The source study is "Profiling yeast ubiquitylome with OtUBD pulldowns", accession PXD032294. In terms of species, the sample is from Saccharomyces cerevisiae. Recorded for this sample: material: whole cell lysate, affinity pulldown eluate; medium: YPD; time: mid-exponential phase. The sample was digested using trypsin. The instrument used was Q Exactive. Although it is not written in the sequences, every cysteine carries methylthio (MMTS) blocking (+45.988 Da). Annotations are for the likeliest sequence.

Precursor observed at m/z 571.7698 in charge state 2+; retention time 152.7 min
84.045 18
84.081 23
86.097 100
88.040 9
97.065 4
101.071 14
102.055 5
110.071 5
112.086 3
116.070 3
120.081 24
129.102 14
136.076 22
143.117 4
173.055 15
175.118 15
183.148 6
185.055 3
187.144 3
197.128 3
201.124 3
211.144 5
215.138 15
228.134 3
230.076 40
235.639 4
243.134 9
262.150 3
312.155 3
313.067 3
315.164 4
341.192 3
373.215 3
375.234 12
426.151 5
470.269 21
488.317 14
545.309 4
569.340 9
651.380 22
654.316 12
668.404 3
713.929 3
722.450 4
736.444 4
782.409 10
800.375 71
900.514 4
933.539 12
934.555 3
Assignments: 175.118 -> y1, 262.150 -> y2, 375.234 -> y3, 488.317 -> y4, 651.380 -> y5, 800.375 -> y6, 173.055 -> b2, 230.076 -> b3, 88.040 -> a1, 201.124 -> internal LS, 228.134 -> internal GGL, 313.067 -> internal CY, 426.151 -> internal LCY, 86.097 -> imm L/I, 112.086 -> imm R-17, 136.076 -> imm Y
Suggested sequence: DGGLCYLLSR (99%)
Modified residues: only the fixed ones
Molecular formula: C48H79N13O15S2
Calculated mass: 1141.5260 Da
Share of listed intensity explained: 56%
Bonds covered: 8 of 9
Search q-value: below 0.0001
Measured neutral mass: 1141.525 Da